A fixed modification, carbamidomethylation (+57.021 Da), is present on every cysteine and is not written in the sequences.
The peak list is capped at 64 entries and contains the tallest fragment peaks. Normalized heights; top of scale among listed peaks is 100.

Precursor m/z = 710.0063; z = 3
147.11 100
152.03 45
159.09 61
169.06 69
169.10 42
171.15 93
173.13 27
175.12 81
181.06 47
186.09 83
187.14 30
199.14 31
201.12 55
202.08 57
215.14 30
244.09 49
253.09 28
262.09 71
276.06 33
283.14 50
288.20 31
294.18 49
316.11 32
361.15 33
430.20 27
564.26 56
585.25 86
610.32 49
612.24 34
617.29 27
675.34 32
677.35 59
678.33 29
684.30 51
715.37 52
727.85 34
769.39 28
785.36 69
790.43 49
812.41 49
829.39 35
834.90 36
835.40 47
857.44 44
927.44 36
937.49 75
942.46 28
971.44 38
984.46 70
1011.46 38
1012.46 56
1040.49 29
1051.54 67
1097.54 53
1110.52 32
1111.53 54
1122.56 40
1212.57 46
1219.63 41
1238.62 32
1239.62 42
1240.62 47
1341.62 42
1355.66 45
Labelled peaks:
  175.12 y1
  585.25 y4
  684.30 y5
  812.41 y6
  927.44 y7
  984.46 y8
  1097.54 y9
  1212.57 y10
  1341.62 y11
  727.85 y12^2
  785.36 y13^2
  834.90 y14^2
  199.14 b2
  610.32 b6-CH4SO
  769.39 b7-H2O
  171.15 a2
  361.15 VNM[Oxidation] internal
  835.40 y14^2+i
ID: VVNM[Oxidation]VDIEDLGDKVSYCR
Probability correct: 0.99
Monoisotopic mass: 2126.9976 Da
Matched intensity: 31%
Backbone bonds with an ion: 13 of 17
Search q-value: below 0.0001
From protein: CDGSH iron-sulfur domain-containing protein 2 homologue (DPMN_024054, A0A9D4LNE3)
Protein positions: 80-97
Species: Dreissena polymorpha
Order taken from the database: N3-M4, S15-C17

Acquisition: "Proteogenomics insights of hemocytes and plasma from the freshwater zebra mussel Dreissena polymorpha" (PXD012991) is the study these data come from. Taxonomy: Dreissena polymorpha. Protein cleavage by trypsin. Source instrument: Q Exactive.